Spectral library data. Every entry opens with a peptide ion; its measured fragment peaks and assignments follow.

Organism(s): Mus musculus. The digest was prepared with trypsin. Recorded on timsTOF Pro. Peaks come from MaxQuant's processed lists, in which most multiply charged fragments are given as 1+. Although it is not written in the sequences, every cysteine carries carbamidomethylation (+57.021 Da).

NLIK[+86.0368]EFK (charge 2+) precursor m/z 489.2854
200.141=3 (a2)
294.177=3 (y2)
316.190=3
326.161=2
328.217=3
341.214=13 (b3)
361.196=2
395.408=2
405.212=2 (y3-H2O)
415.229=2
423.221=6 (y3)
424.781=3
458.268=3
503.287=1
516.237=2
536.270=2
565.312=2
567.290=3
613.356=2
620.347=3
631.346=1
633.832=7
637.351=48 (y4)
637.415=2
647.334=5
652.274=3
666.353=2
666.378=2 (b5-H2O)
684.186=1
685.375=3
702.289=2
730.369=2
734.345=2
736.465=2
749.938=2
750.348=2
750.439=100 (y5)
752.991=1
760.412=2
761.439=3
797.442=2
813.446=1 (b6-H2O)
826.412=3
829.491=1
839.457=2
850.465=2
863.511=10 (y6)
865.541=1
873.505=29
882.959=1
884.485=4
897.451=1
968.481=3
978.547=36
1113.573=2
How sure: high, 90%